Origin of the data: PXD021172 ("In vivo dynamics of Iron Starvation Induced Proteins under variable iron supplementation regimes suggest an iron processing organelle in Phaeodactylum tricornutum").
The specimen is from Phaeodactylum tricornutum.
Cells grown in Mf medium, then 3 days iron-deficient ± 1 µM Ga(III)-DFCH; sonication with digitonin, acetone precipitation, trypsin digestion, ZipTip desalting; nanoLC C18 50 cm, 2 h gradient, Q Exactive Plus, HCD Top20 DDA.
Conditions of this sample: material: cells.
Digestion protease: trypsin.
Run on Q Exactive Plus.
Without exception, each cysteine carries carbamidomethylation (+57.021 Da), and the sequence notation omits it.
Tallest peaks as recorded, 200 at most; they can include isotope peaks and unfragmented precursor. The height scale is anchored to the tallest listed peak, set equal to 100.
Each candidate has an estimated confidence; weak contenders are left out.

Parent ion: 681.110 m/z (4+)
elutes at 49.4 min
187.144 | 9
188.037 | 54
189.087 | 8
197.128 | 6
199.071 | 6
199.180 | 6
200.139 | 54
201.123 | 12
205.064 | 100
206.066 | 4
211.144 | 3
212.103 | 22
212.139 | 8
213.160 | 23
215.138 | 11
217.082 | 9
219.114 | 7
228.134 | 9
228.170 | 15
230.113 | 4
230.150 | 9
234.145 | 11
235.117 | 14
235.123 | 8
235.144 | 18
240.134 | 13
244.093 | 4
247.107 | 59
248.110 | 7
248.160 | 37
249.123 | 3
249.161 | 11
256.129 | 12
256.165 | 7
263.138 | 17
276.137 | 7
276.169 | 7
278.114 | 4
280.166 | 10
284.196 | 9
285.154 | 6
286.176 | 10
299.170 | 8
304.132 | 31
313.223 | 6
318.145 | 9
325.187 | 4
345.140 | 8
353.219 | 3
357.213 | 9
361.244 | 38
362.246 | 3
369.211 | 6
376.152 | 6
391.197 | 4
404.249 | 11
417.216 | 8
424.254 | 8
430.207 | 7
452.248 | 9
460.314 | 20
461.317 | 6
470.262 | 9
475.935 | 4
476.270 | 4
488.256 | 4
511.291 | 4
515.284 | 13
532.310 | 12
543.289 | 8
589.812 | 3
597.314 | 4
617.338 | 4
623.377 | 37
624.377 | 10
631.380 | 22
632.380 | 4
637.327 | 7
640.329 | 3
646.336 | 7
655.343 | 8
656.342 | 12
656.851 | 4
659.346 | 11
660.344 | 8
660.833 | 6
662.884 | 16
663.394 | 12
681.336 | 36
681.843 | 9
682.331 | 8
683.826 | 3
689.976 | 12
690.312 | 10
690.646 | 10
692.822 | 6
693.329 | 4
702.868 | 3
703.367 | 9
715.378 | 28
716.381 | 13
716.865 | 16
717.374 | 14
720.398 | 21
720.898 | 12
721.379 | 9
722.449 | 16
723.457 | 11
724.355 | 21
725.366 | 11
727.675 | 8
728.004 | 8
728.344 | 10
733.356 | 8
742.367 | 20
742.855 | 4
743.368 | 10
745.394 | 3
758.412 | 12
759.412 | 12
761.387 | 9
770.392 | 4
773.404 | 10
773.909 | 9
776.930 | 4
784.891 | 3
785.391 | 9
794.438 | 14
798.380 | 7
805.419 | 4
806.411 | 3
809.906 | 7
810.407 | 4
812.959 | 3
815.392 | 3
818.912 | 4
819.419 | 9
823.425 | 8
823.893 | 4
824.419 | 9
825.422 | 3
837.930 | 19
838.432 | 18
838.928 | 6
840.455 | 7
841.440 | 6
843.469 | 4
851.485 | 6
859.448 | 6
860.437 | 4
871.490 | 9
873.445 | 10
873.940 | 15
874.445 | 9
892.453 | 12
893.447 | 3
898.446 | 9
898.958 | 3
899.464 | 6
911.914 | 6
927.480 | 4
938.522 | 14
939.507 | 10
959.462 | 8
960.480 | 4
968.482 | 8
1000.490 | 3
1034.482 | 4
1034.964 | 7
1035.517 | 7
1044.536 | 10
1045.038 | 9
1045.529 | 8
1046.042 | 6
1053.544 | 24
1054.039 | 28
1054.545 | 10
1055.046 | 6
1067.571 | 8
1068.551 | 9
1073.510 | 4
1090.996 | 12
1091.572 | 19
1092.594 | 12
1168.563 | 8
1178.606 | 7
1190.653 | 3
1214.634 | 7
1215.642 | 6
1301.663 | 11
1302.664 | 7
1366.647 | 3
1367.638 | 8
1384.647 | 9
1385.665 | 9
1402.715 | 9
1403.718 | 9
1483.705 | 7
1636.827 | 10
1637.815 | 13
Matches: {"GM(ox)VLAKPGTITPHTSFESEVYVLTK": 0.99}
Mods: oxidation on M2
Formula: C123H197N29O38S
Theoretical neutral mass: 2720.4095 Da
Cleavages seen: 18 of 24
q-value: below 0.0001
Protein match: Elongation factor Tu, chloroplastic (tufA, A0T0K6)
Residues: 300-324
Protein's organism: Phaeodactylum tricornutum
Peak assignments: 248.160 is y2, 361.244 is y3, 460.314 is y4, 623.377 is y5, 722.449 is y6, 851.485 is y7, 938.522 is y8, 1067.571 is y9, 1214.634 is y10, 1301.663 is y11, 1402.715 is y12, 770.392 is y13++, 1636.827 is y14, 818.912 is y14++, 1053.544 is y19++, 745.394 is y20+++, 205.064 is b2, 304.132 is b3, 417.216 is b4, 488.256 is b5, 892.453 is b17++, 1000.490 is b19++, 230.150 is y2-H2O, 353.219 is y6-NH3++, 761.387 is y13-H2O++, 809.906 is y14-H2O++, 860.437 is y15-H2O++, 1044.536 is y19-H2O++, 240.134 is b3-CH4SO, 424.254 is b5-CH4SO, 1637.815 is b16-NH3, 819.419 is b16-NH3++, 276.137 is a3, 256.129 is internal PGT, 284.196 is internal VLA, 313.223 is internal LAK, 369.211 is internal PGTI, 470.262 is internal PGTIT, 206.066 is b2 13C, 249.161 is y2 13C, 362.246 is y3 13C, 461.317 is y4 13C, 624.377 is y5 13C, 723.457 is y6 13C, 810.407 is y14-H2O++ 13C, 1045.038 is y19-H2O++ 13C, 1054.039 is y19++ 13C, 1054.545 is y19++ 13C2, 1055.046 is y19++ 13C3, 1215.642 is y10 13C, 1302.664 is y11 13C, 1403.718 is y12 13C